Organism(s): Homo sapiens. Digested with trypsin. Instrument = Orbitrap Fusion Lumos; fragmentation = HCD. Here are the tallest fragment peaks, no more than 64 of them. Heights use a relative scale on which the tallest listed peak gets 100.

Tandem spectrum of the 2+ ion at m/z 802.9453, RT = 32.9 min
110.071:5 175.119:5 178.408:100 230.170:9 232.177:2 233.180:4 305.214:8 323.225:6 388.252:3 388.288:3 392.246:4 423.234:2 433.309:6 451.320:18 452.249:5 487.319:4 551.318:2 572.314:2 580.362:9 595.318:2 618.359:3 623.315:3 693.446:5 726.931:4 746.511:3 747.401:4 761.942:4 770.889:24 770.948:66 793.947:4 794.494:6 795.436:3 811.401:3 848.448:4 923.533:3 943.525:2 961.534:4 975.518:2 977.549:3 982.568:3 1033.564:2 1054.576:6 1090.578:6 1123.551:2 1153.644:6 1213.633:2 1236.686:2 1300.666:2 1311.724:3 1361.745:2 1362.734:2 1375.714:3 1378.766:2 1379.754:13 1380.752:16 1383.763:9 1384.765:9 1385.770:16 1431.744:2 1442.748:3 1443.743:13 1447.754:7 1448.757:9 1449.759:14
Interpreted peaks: 451.32 y1 +K(tmtpro) | 580.36 y2 +E | 693.45 y3 +I | 794.49 y4 +T | 923.53 y5 +E | 1054.58 y6 +M | 1153.64 y7 +V | 452.25 b1 +(tmtpro)-M(ox) | 551.32 b2 +V | 811.40 b4 +ME | 433.31 y1-18 | 487.32 b2-64 | 618.36 b3-64 | 747.40 b4-64 | 848.45 b5-64 | 961.53 b6-64 | 1090.58 b7-64 | 770.95 precursor-64(2+) | 793.95 precursor-18(2+) | 305.21 tag ion
Putative peptide: (tmtpro)-M(ox)VMETIEK(tmtpro) - probable, 90%
Modified residues: a TMTpro tag on the N-terminus, oxidation on M1 and a TMTpro tag on K8
Monoisotopic mass: 1603.8810 Da
Precursor error: -3.1 ppm
Bond coverage: 7 of 7
Protein: Splicing factor 3B subunit 1 (SF3B1, O75533)
Precursor neutral mass: 1603.876 Da
Stretches of unproven order: none